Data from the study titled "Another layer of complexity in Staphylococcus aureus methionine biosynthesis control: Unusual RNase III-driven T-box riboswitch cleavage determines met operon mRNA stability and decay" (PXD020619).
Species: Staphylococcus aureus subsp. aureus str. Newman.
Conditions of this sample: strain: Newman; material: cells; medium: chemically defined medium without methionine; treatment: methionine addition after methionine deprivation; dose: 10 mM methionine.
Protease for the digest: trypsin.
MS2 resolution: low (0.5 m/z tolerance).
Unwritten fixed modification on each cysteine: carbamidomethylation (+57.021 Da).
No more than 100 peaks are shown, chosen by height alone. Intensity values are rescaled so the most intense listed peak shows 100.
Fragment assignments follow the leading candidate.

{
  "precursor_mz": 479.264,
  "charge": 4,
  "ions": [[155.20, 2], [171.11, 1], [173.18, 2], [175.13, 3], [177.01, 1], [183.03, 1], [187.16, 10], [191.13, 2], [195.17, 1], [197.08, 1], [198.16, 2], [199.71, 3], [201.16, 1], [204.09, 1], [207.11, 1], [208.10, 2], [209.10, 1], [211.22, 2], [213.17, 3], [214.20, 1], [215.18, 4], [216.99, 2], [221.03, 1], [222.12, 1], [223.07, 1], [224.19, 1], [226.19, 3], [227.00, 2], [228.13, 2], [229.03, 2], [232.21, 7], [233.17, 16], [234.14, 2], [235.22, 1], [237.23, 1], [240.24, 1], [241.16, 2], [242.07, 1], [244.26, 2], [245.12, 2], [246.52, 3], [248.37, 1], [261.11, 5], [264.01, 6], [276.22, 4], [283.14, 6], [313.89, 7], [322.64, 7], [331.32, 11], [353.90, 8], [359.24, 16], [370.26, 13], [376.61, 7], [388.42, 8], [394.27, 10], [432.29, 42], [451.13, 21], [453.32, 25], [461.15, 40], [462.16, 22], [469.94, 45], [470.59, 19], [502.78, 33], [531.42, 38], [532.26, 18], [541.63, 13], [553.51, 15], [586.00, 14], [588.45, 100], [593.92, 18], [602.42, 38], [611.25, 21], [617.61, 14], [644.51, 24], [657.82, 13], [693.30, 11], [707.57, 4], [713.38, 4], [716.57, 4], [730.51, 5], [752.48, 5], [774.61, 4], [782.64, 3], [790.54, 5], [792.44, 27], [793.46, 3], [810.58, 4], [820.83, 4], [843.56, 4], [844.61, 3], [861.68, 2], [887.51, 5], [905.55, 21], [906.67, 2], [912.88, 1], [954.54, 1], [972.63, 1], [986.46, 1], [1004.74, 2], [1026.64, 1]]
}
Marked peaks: 228.13 = y2-H2O | 432.29 = y4 | 644.51 = y6 | 707.57 = b7 | 792.44 = a8
Leading candidate: HGASLIQIYSSLVIEGQV 90%
Modified residues: none; Matched intensity: 11%; Cleavages seen: 3 of 17; Source protein: Dihydroorotate dehydrogenase B (NAD(+)), catalytic subunit (pyrD_2, A0A380EMD0); Residues: 45-62